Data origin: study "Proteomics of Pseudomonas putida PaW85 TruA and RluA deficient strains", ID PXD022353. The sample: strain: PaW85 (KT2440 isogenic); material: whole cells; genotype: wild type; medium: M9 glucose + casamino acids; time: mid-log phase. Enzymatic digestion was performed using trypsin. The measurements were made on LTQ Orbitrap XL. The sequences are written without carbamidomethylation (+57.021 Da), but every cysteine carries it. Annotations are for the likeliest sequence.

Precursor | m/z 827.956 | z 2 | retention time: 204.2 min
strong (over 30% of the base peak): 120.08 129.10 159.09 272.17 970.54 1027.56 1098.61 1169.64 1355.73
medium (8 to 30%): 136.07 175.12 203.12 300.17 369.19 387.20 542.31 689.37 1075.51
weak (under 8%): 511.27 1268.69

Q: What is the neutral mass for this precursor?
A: 1653.897 Da, found by subtracting 1.00728 from the m/z and multiplying the difference by 2.

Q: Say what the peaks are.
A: 175.12 is y1 +R; 542.31 is y6; 689.37 is y7 +F; 970.54 is y10 +PLA; 1027.56 is y11 +G; 1098.61 is y12 +A; 1169.64 is y13 +A; 1268.69 is y14 +V; 1355.73 is y15 +S; 300.17 is b2 +WL; 387.20 is b3 +S; 369.19 is b3-H2O; 272.17 is a2; 120.08 is immonium F; 159.09 is immonium W

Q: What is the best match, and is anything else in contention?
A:
1) WLSVAAGPLAFGPAAAR | secure

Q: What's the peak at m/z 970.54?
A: Ion: y10. m/z: 970.54. Corresponds to the last 10 residues (PLAFGPAAAR), charge 1+.

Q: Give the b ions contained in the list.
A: b2 and b3.